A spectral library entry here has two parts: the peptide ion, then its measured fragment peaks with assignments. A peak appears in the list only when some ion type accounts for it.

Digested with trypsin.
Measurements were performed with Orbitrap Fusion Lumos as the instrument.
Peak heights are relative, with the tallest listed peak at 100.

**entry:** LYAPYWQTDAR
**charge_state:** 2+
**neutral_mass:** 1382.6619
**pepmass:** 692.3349
      m/z  相対強度 (%)        帰属
  136.076        94 immonium Y
  159.092        15 immonium W
  175.119        35        y1
  233.128        30 int PY-CO
  246.156        47        y2
  249.160        84        a2
  261.124        17    int PY
  277.156        60        b2
  518.747        16      y8++
  590.287        26        y5
  776.367        47        y6
  939.430        32        y7
 1036.485       100        y8
 1107.531        34        y9
 1108.530        36   y9 iso1
Confidence: highly likely

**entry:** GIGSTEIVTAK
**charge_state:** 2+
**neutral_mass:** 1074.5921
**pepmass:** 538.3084
      m/z  相対強度 (%)        帰属
  129.102        24    y1-H2O
  130.087        11    y1-NH3
  143.118       100        a2
  147.113        21        y1
  171.113        31        b2
  201.124        27    y2-NH3
  218.150         8        y2
  228.135        18        b3
  319.199        15        y3
  418.266        11        y4
  529.297        12   p-H2O++
  531.353         8        y5
  660.399        11        y6
  761.441        17        y7
  831.453        11    y8-NH3
  905.494        70        y9
Confidence: almost certain